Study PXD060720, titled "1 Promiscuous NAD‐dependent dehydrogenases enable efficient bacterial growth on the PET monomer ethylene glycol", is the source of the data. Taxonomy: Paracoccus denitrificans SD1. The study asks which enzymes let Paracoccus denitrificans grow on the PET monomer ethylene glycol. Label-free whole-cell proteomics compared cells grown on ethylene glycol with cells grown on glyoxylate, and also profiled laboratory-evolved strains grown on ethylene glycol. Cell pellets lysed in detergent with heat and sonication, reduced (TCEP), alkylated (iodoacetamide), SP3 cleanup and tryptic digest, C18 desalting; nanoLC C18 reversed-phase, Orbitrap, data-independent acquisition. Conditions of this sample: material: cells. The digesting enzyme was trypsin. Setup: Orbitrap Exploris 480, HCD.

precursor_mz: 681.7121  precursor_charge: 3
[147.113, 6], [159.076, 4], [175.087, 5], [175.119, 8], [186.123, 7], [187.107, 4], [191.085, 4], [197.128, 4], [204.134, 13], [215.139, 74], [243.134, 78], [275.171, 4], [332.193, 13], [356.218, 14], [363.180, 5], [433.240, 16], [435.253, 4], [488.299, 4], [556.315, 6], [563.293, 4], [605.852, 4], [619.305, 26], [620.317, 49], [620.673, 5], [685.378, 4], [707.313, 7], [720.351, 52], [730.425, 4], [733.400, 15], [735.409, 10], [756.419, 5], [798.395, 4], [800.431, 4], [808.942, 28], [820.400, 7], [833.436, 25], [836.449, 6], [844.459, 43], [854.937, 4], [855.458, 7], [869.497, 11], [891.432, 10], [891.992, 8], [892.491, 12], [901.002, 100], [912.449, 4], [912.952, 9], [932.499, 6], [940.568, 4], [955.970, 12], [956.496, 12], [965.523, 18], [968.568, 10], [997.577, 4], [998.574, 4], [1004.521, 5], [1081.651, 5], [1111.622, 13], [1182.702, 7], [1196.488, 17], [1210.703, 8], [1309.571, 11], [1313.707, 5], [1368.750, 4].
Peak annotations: 147.11 y1, 204.13 y2, 275.17 y3, 332.19 y4, 433.24 y5, 619.31 y7, 720.35 y8, 833.44 y9, 932.50 y10, 1313.71 y14, 735.41 y15²⁺, 808.94 y16²⁺, 844.46 y17²⁺, 901.00 y18²⁺, 965.52 y19²⁺, 243.13 b2, 356.22 b3, 730.43 b6, 997.58 b9, 1111.62 b10, 556.32 b10²⁺, 1210.70 b11, 605.85 b11²⁺, 186.12 y2-H2O, 187.11 y2-NH3, 800.43 y16-NH3²⁺, 891.99 y18-H2O²⁺, 892.49 y18-NH3²⁺, 215.14 a2, 1182.70 a11, 159.08 TG internal, 488.30 LAFR internal, 998.57 b9 13C
ID: LELAFRPGLNVLTGETGAGK, probability 99%
PTMs: none | Formula: C91H151N25O28 | Theoretical neutral mass: 2042.1160 Da | Precursor mass error: -0.8 ppm | Backbone bonds with an ion: 16 of 19 | Source protein: DNA repair protein RecN (Pden_4484, A1BAK4) | Protein positions: 16-35 | Protein's organism: Paracoccus denitrificans | Neutral mass: 2042.114 Da